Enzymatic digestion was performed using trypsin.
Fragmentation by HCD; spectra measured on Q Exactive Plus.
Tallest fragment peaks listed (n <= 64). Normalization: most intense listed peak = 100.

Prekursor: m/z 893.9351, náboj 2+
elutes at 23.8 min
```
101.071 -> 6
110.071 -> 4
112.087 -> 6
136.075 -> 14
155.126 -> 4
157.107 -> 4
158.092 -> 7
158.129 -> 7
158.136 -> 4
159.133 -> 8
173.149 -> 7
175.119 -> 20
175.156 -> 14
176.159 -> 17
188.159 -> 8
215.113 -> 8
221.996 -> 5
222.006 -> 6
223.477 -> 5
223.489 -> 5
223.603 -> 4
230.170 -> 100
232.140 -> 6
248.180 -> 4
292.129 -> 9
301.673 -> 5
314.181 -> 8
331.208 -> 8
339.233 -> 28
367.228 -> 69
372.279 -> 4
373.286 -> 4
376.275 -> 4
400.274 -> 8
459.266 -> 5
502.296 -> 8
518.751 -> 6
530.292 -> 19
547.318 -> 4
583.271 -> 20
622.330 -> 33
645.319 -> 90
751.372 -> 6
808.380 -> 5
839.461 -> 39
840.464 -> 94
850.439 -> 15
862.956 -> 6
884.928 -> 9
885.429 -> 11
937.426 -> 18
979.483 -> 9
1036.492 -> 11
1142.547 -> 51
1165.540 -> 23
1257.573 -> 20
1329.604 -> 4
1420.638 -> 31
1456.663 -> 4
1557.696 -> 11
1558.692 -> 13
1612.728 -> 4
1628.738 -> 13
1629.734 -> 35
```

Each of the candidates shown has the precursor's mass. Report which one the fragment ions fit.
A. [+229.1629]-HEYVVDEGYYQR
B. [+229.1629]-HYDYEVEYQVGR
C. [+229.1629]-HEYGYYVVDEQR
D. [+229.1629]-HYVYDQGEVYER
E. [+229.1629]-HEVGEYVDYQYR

The answer is [+229.1629]-HYDYEVEYQVGR, option B. Matched b and y ions by option: 4 for A, 21 for B, 4 for C, 6 for D and 4 for E.

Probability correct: 0.99
Explained peaks:
175.119  y_1
232.140  y_2
331.208  y_3
459.266  y_4
622.330  y_5
751.372  y_6
850.439  y_7
979.483  y_8
1142.547  y_9
1257.573  y_10
1420.638  y_11
367.228  b_1
530.292  b_2
645.319  b_3
808.380  b_4
937.426  b_5
1036.492  b_6
518.751  b_6^2
1165.540  b_7
583.271  b_7^2
1456.663  b_9
157.107  y_1-H2O
158.092  y_1-NH3
215.113  y_2-NH3
314.181  y_3-NH3
339.233  a_1
502.296  a_2
884.928  p-H2O^2
292.129  internal YQ
101.071  immonium Q
110.071  immonium H
112.087  immonium R-NH3
136.075  immonium Y
230.170  tag ion
885.429  p-H2O^2 iso1